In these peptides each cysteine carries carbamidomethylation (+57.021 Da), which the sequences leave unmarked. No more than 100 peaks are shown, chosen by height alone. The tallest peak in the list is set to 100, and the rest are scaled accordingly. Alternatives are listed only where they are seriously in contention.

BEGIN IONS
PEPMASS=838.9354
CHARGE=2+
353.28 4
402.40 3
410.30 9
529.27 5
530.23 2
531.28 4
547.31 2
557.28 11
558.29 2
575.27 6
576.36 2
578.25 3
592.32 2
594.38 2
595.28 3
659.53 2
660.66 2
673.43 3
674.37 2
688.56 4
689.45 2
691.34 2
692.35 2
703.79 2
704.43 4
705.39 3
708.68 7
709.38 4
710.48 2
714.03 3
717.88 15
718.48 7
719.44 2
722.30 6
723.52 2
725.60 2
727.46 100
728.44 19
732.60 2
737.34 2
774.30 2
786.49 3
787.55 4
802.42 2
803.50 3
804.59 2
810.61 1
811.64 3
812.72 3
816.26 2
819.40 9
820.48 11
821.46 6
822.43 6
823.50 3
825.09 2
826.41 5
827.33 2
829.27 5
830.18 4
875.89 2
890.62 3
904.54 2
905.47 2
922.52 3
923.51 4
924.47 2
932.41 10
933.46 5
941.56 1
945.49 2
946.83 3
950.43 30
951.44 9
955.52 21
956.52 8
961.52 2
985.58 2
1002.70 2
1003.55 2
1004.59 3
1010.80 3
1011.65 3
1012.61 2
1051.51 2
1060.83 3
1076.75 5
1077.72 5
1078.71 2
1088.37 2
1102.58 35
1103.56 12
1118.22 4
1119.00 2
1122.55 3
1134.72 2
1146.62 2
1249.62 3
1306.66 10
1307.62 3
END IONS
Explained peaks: 410.30 b4-H2O | 531.28 y4 | 547.31 a5 | 557.28 b5-H2O | 575.27 b5 | 576.36 b5 M+1 | 704.43 b6-H2O | 717.88 y12(2+) | 722.30 b6 | 727.46 y6 | 728.44 y6 M+1 | 819.40 b7-H2O | 820.48 b7-NH3 | 821.46 b7-NH3 M+1 | 932.41 b8-H2O | 950.43 b8 | 951.44 b8 M+1 | 955.52 y8 | 956.52 y8 M+1 | 1102.58 y9 | 1103.56 y9 M+1 | 1249.62 y10 | 1306.66 y11 | 1307.62 y11 M+1
Best candidate: EIQGFFDIPVENLR
Confidence in the match: secure, 99%
Runners-up: none
Precursor mass error: -0.4 ppm
Share of listed intensity explained: 62%
Cleavages seen: 7 of 13
Observed mass: 1675.856 Da

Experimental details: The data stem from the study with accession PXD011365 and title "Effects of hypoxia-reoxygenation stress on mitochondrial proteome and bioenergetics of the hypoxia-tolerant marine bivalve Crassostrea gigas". The sample material stems from Magallana gigas. The sample: material: gill mitochondria; extract: phosphoprotein-enriched mitochondrial proteins. Protein digestion was performed with trypsin. The fragment scans are low resolution (about ±0.5 m/z).